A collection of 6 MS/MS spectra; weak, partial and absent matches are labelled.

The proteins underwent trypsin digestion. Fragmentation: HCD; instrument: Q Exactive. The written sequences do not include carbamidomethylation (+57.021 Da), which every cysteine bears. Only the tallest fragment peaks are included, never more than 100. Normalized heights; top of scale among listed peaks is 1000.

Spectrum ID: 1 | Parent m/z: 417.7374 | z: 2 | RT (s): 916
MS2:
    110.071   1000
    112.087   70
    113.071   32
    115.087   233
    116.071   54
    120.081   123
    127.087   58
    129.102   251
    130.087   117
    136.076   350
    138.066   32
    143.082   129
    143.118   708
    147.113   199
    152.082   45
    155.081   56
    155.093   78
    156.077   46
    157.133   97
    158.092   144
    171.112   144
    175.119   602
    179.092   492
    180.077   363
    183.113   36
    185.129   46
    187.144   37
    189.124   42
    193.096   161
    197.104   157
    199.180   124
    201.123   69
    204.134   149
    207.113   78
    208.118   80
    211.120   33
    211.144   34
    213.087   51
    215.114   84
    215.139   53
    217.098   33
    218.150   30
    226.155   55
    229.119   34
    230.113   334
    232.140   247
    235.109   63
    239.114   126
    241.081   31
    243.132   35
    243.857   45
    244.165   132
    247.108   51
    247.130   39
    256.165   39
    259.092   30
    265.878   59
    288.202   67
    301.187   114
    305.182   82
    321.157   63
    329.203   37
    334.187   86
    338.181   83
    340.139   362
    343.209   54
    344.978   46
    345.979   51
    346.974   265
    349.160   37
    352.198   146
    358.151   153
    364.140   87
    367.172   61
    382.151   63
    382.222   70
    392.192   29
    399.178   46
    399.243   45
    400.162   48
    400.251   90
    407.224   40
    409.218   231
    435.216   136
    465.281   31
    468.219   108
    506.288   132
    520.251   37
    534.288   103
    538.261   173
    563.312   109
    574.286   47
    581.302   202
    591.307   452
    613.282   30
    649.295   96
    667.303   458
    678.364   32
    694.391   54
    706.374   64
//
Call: RFMVGPK, probable
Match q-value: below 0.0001; Residues whose order the peaks leave open: F2-M3
Assignments: 112.09 is imm. R-NH3; 120.08 is imm. F; 129.10 is y1-H2O; 130.09 is y1-NH3; 147.11 is y1; 226.16 is y2-H2O; 244.17 is y2; 301.19 is y3; 400.25 is y4; 407.22 is a3; 409.22 is precursor-NH3 2+; 435.22 is b3; 506.29 is a4; 534.29 is b4; 563.31 is a5; 574.29 is b5-NH3; 591.31 is b5; 678.36 is y6

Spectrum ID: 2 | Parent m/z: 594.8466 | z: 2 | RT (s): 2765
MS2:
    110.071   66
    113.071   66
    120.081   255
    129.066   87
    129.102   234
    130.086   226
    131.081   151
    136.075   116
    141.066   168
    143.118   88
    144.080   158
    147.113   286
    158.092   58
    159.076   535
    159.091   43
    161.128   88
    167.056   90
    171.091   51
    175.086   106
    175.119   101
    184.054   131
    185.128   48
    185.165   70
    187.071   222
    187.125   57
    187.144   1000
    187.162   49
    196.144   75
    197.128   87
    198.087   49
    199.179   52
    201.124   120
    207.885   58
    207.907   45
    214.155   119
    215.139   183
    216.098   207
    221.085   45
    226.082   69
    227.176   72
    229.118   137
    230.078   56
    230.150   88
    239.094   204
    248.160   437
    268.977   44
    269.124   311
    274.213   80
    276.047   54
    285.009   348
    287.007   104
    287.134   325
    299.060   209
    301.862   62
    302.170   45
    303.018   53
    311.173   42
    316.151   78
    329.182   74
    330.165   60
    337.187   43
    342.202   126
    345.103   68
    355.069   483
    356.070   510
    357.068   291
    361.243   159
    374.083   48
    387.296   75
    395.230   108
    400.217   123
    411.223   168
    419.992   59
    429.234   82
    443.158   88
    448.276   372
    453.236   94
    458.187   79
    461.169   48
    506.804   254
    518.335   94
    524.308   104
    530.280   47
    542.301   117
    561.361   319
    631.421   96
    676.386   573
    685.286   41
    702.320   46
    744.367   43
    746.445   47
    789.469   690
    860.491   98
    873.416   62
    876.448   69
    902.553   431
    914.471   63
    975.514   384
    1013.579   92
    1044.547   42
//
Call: ASQLLDISLTK, secure
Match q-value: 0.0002; Residues whose order the peaks leave open: A1-S2
Assignments: 129.10 is y1-H2O; 130.09 is y1-NH3; 131.08 is a2; 141.07 is b2-H2O; 147.11 is y1; 159.08 is b2; 230.15 is y2-H2O; 248.16 is y2; 269.12 is b3-H2O; 287.13 is b3; 302.17 is internal-SLT; 311.17 is internal-SQL-H2O; 316.15 is internal-DIS; 329.18 is internal-SQL; 342.20 is internal-LLD; 361.24 is y3; 400.22 is b4; 429.23 is internal-LDIS; 448.28 is y4; 506.80 is y9-H2O 2+; 561.36 is y5; 676.39 is y6; 789.47 is y7; 902.55 is y8; 1013.58 is y9-NH3

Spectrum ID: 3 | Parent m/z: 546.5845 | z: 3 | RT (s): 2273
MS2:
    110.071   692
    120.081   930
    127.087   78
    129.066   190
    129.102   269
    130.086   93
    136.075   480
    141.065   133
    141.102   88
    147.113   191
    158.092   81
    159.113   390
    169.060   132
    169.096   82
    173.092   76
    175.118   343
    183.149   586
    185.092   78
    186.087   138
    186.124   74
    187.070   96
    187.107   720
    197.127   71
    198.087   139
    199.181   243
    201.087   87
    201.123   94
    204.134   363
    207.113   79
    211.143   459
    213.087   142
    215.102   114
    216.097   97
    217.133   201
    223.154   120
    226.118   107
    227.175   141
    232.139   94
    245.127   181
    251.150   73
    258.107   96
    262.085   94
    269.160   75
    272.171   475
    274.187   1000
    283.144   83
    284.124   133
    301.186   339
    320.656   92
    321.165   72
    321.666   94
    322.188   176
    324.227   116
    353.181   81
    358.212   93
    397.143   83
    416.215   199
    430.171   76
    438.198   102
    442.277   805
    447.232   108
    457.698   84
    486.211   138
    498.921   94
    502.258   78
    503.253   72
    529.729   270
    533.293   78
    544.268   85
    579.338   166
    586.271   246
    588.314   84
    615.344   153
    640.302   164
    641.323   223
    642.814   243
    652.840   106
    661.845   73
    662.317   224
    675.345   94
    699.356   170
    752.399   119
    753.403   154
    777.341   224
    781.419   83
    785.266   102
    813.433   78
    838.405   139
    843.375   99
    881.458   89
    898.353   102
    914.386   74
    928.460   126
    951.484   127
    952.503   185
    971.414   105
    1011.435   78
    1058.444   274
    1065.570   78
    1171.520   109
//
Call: DVM[Oxidation]NSFDSFHPIGR, secure
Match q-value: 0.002; Residues whose order the peaks leave open: D1-V2, M3-F6, S8-F9, P11-I12
Assignments: 110.07 is imm. H; 120.08 is imm. F; 158.09 is y1-NH3; 175.12 is y1; 187.11 is a2; 215.10 is b2; 232.14 is y2; 442.28 is y4; 579.34 is y5; 813.43 is y7; 928.46 is y8

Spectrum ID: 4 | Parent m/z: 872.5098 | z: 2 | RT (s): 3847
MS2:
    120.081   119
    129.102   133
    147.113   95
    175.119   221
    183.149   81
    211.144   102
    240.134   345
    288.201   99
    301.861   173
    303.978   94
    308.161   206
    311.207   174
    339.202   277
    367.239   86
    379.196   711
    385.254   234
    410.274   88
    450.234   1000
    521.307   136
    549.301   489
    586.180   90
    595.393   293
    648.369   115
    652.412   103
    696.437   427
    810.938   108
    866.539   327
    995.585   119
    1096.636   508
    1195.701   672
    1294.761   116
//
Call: [Gln->pyro-Glu]-QVPAAVVTEGITPLPIR, secure
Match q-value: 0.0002; Residues whose order the peaks leave open: Q1-P3, G10-I11, P13-L14
Assignments: 175.12 is y1; 183.15 is internal-PL-CO; 211.14 is internal-PL; 240.13 is internal-PAA; 288.20 is y2; 308.16 is b3; 339.20 is internal-VPAA; 379.20 is b4; 385.25 is y3; 450.23 is b5; 521.31 is a6; 549.30 is b6; 595.39 is y5; 648.37 is b7; 696.44 is y6; 866.54 is y8; 995.59 is y9; 1096.64 is y10; 1195.70 is y11; 1294.76 is y12

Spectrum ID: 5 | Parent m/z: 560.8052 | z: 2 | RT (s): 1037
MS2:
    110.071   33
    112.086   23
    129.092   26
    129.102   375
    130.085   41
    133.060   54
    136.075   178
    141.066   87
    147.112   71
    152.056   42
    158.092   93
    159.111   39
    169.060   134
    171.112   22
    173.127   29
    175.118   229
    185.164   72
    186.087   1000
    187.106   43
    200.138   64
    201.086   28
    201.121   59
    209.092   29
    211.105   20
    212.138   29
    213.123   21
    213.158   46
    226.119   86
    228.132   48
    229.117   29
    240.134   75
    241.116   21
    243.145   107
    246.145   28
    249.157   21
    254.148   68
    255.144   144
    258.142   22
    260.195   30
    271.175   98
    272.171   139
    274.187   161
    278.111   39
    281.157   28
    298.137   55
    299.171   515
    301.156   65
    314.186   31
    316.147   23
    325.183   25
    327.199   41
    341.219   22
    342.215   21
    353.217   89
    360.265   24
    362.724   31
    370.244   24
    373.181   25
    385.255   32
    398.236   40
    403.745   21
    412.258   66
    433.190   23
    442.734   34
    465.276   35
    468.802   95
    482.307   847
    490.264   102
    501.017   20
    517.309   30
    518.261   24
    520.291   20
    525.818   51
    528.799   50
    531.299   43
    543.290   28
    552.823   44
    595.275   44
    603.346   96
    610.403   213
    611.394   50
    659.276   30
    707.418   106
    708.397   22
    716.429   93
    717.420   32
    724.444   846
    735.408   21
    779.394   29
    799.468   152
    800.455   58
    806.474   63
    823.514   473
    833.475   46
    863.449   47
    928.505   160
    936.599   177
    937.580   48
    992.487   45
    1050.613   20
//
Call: KEM[Oxidation]LISEVR, favoured; else KEM[Oxidation]IISEVR, outside chance
Leucine and isoleucine cannot be told apart here.
Assignments, taking the likeliest candidate: 112.09 is imm. R-NH3; 158.09 is y1-NH3; 175.12 is y1; 240.13 is b2-H2O; 241.12 is b2-NH3; 258.14 is b2; 274.19 is y2; 490.26 is y4; 518.26 is b4; 603.35 is y5; 716.43 is y6; 799.47 is y7-CH4SO; 863.45 is y7; 928.51 is y8-CH4SO

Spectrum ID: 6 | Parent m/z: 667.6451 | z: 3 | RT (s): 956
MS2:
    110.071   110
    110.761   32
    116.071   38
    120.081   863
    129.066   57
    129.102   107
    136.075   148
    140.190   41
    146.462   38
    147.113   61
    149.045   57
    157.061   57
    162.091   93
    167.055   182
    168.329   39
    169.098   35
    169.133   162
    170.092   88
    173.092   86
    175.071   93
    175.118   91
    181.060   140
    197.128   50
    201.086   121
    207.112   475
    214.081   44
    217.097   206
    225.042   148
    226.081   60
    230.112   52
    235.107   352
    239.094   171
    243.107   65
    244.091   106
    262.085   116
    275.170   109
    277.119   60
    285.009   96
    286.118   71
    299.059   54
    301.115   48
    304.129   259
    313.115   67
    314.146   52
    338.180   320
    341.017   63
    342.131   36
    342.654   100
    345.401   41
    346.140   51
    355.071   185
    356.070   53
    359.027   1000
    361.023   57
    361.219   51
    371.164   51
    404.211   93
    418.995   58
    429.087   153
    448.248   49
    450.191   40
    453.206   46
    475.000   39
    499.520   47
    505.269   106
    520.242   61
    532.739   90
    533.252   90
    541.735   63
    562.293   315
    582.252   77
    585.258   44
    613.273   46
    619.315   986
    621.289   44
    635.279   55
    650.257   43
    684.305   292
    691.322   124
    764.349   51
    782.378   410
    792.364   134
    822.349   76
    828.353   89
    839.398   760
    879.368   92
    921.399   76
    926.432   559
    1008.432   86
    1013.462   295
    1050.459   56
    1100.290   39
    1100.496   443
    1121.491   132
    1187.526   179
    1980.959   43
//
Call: NQQQNAPVAEETASEEGAK, probable
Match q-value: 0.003; Residues whose order the peaks leave open: N1-Q2, Q4-N5, P7-V8, A13-S14, G17-A18
Assignments: 129.10 is y1-H2O; 147.11 is y1; 226.08 is b2-NH3; 243.11 is b2; 275.17 is y3; 371.16 is b3; 404.21 is y4; 533.25 is y5; 613.27 is b5; 684.31 is b6; 691.32 is y7; 792.36 is y8; 921.40 is y9; 1050.46 is y10; 1121.49 is y11